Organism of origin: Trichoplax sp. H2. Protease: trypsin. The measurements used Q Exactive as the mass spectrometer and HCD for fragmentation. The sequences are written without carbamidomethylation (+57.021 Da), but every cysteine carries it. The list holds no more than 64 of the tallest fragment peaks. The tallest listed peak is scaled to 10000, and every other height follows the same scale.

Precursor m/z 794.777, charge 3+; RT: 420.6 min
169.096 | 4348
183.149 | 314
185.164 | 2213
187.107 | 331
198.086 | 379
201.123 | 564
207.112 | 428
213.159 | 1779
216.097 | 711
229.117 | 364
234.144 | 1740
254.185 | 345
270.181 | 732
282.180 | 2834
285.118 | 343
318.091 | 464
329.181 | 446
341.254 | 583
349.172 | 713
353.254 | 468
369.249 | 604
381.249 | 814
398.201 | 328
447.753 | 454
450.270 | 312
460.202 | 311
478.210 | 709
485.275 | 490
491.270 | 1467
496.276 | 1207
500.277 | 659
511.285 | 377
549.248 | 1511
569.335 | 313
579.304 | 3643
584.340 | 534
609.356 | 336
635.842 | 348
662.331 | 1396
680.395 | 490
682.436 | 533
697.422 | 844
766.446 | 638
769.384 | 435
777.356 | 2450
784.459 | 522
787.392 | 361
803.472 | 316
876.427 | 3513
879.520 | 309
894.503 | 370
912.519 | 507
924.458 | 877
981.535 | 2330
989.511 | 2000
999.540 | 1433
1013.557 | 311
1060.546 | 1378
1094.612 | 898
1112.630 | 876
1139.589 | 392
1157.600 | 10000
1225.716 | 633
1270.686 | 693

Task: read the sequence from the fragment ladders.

The neutral mass is 2381.309 Da for the 3+ precursor at m/z 794.777.

Start at 19.018 (water plus a proton) and follow the y series from the C-terminus:
y2 234.144: +215.126 = a gap (could be K + S, in either order)
y3 349.172: +115.028 = D
y4 478.210: +129.038 = E
y5 549.248: +71.038 = A
y6 662.331: +113.083 = L/I
y7 777.356: +115.025 = D
y8 876.427: +99.071 = V
y9 989.511: +113.084 = L/I
y10 1060.546: +71.035 = A
y11 1157.600: +97.054 = P
y12 1270.686: +113.086 = L/I
What remains between the final y ion and the whole peptide (MH+)? 1111.63 = an unassigned stretch

From a start of one proton (1.007), the b ions read from the N-terminal end:
b2 213.159: +212.152 = a gap (could be L/I + V, in either order)
b3 270.181: +57.022 = G
b4 369.249: +99.068 = V
b6 584.340: +215.091 = a gap (could be N + T, or Q + S, in either order)
b7 697.422: +113.082 = L/I
b8 784.459: +87.037 = S
b9 912.519: +128.060 = Q
b10 999.540: +87.021 = S
b11 1112.630: +113.090 = L/I
b12 1225.716: +113.086 = L/I

Together the steps give [212.152 Da]GV[215.091 Da]LSQSLLPALVDLAED[215.126 Da], with each open stretch written as its mass. L stands for leucine or isoleucine, which have the same mass.

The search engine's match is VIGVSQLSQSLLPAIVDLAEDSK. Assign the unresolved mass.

212.152: VI, 212.152 by calculation
215.091: SQ, 215.091 by calculation
215.126: SK, 215.127 by calculation
Calculated mass 2381.305 Da; observed 2381.309 Da.

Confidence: 0.99
Ion assignments: y2 = 234.144, y3 = 349.172, y4 = 478.210, y5 = 549.248, y6 = 662.331, y7 = 777.356, y8 = 876.427, y9 = 989.511, y10 = 1060.546, y11 = 1157.600, y11^2+ = 579.304, y12 = 1270.686, y12^2+ = 635.842, b2 = 213.159, b3 = 270.181, b4 = 369.249, b6 = 584.340, b7 = 697.422, b8 = 784.459, b9 = 912.519, b10 = 999.540, b11 = 1112.630, b12 = 1225.716, y4-18 = 460.202, y11-18 = 1139.589, b7-17 = 680.395, b8-18 = 766.446, b9-18 = 894.503, b10-18 = 981.535, b11-18 = 1094.612, a2 = 185.164, a4 = 341.254, int. PA = 169.096, int. VS = 187.107, int. SQ-18 = 198.086, int. LS = 201.123, int. SQ = 216.097, int. DL = 229.117, int. LPA = 282.180, int. SQL = 329.181, int. PAIV = 381.249, int. PAIVD = 496.276, int. PAIVDL = 609.356